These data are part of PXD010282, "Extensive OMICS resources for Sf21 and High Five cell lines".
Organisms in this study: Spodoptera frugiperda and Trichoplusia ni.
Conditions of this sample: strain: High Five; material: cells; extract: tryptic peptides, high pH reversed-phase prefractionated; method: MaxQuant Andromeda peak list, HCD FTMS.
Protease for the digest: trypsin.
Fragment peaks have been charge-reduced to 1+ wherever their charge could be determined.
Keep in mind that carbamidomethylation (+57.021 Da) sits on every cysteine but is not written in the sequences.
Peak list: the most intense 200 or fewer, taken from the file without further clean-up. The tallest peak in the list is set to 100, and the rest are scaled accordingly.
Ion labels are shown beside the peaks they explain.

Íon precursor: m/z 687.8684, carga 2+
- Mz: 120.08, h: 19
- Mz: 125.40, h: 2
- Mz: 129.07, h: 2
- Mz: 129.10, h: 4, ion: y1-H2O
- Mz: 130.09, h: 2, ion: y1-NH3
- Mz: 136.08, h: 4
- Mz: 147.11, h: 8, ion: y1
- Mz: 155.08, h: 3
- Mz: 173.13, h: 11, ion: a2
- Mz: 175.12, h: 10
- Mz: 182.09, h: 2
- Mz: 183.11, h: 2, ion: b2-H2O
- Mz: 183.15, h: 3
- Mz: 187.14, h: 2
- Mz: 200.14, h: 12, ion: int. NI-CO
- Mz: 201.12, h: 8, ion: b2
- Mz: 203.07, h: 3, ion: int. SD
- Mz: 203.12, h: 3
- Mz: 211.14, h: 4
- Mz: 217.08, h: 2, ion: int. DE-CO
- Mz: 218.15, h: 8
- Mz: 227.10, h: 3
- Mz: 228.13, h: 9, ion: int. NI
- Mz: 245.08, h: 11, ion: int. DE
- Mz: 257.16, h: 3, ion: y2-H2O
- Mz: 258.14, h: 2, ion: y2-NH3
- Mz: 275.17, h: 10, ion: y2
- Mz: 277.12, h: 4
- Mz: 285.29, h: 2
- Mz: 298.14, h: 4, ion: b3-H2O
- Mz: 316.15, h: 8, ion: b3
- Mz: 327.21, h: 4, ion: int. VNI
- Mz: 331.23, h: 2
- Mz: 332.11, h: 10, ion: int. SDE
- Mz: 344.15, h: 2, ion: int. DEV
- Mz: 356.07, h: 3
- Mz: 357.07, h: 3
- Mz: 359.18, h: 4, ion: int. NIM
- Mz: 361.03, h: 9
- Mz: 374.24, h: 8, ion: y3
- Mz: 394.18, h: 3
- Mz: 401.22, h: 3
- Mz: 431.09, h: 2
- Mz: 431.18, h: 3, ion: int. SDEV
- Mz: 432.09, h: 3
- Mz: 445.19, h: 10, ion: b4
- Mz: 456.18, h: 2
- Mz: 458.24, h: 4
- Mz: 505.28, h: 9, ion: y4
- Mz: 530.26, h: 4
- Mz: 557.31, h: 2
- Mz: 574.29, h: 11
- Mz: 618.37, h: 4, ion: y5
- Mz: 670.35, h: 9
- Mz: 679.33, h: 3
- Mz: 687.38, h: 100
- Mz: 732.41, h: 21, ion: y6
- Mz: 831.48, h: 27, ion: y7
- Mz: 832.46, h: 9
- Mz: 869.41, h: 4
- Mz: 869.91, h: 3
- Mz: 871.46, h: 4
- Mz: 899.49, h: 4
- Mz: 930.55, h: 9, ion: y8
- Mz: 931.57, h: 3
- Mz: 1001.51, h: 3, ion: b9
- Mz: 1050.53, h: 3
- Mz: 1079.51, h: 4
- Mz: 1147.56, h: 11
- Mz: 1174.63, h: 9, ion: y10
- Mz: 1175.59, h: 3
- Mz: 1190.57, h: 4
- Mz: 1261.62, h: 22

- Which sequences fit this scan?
  LSDEVVNIMVQK 0.99

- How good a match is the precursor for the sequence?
  By calculation the m/z is 687.8685, which means an error of -0.1 ppm.

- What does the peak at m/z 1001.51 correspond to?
  At m/z 1001.51 the ion is b9, which denotes the first 9 residues (LSDEVVNIM), charge 1+.

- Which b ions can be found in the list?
  b2, b3, b4 and b9.

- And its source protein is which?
  SFRICE_019184 (SFRICE_019184, A0A2H1W5F4, Spodoptera frugiperda), residues 111 to 122; the same sequence is also encoded elsewhere (other genes: 2).